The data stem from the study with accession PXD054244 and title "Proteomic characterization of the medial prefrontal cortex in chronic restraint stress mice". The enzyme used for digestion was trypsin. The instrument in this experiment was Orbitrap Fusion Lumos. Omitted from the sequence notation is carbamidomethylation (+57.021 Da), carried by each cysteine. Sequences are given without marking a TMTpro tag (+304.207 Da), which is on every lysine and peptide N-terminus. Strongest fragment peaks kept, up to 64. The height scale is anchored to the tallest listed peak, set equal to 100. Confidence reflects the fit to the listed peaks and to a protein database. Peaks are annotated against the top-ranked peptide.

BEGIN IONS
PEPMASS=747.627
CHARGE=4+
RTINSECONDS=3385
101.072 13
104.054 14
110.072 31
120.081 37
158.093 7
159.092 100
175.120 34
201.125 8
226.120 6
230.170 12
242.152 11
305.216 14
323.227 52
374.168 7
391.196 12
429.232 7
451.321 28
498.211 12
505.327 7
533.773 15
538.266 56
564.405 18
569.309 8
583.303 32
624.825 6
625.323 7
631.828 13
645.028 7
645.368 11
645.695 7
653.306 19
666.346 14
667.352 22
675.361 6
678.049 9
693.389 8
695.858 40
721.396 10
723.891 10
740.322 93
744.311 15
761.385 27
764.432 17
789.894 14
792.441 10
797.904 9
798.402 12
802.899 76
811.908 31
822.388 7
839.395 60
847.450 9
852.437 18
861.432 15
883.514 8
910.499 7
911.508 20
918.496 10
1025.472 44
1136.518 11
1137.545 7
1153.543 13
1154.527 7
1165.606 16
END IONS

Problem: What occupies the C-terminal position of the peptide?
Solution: R, arginine.

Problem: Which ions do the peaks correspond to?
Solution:
101.072 → Q immonium
104.054 → M immonium
110.072 → H immonium
120.081 → F immonium
158.093 → y1-NH3
159.092 → W immonium
175.120 → y1
201.125 → TV internal
226.120 → PAG internal
242.152 → IQ internal
305.216 → tag ion
374.168 → y3-NH3
391.196 → y3
533.773 → b6²⁺
538.266 → y4
583.303 → b7²⁺
631.828 → b8²⁺
653.306 → y5
667.352 → b9²⁺
695.858 → b10²⁺
740.322 → y6
761.385 → b11²⁺
802.899 → b12-H2O²⁺
811.908 → b12²⁺
839.395 → y7
852.437 → b13-H2O²⁺
861.432 → b13²⁺
1025.472 → y8
1136.518 → y9-NH3
1153.543 → y9
1165.606 → b7

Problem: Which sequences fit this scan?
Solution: SWSHYTVPAGMTVIQWVSDFSER, firm

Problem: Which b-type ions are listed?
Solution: b6, b7, b8, b9, b10, b11, b12 and b13.

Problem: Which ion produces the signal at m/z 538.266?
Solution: The peak at m/z 538.266 is y4: the last 4 residues (FSER), charge 1+.

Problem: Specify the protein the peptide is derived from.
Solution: Cytoplasmic dynein 1 heavy chain 1 (Dync1h1, Q9JHU4), residues 4461 to 4483.